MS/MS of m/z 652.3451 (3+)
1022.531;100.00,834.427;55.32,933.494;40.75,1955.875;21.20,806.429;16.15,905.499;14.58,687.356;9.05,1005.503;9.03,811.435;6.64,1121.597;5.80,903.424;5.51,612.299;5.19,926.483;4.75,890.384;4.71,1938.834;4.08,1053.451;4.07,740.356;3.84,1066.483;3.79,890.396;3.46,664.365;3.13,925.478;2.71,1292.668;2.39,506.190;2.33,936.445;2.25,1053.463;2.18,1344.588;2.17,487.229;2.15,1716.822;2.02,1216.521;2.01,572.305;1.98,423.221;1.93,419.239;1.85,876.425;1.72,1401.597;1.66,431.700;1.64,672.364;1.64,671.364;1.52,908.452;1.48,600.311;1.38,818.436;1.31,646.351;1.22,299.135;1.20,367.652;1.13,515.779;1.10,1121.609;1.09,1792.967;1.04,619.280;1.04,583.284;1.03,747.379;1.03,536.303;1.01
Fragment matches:
m/z 423.221: y3
m/z 536.303: y4
m/z 664.365: y5
m/z 811.435: y6
m/z 925.478: y7
m/z 1022.531: y8
m/z 1121.597: y9
m/z 419.239: b3
m/z 687.356: b7
m/z 834.427: b8
m/z 933.494: b9
m/z 515.779: b10²⁺
m/z 908.452: y7-NH3
m/z 1005.503: y8-NH3
m/z 806.429: a8
m/z 905.499: a9
m/z 487.229: PNFQ internal
m/z 600.311: PNFQL internal
m/z 747.379: PNFQLF internal
Peptide matches: {"YVRPGGGFVPNFQLFEK": 0.99}
Monoisotopic mass: 1954.0101 Da
Explained intensity: 74%
Backbone bonds with an ion: 9 of 16
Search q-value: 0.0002
Precursor neutral mass: 1954.013 Da

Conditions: Organism: Homo sapiens. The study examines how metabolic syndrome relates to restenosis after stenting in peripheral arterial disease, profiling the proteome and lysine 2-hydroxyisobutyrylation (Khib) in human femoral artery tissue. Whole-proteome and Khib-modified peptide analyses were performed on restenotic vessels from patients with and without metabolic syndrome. The proteins underwent trypsin digestion. For these measurements the instrument was timsTOF Pro. Peaks come from MaxQuant's processed lists, in which most multiply charged fragments are given as 1+.